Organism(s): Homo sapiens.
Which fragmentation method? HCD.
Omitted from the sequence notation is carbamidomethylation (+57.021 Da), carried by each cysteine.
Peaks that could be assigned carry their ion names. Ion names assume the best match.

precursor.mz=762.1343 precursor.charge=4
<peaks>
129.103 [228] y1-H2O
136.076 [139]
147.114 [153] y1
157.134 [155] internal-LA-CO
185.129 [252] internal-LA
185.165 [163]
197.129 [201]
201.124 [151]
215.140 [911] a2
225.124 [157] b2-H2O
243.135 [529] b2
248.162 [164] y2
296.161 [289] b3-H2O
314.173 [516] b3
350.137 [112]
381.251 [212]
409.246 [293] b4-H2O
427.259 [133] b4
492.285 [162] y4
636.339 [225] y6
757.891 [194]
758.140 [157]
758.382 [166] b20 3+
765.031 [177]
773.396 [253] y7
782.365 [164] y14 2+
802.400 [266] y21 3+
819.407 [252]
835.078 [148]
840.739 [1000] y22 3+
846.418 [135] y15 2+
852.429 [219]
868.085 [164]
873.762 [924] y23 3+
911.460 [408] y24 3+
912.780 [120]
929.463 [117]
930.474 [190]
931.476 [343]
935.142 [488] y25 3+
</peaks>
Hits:
1) ELALVDLDEDKLKGETM[+15.9949]DLQHGSPFTK	very likely
Mods: oxidation on M17
Formula: C132H213N33O47S
Calculated mass: 3044.5012 Da
Intensity explained: 72%
Bond coverage: 12 of 26
From protein: L-lactate dehydrogenase A-like 6B (LDHAL6B, Q9BYZ2)
Residues: 96-122
Protein's organism: Homo sapiens
Residues whose order the peaks leave open: E1-L2, L7-L12, G14-Q20, G22-S23, P24-F25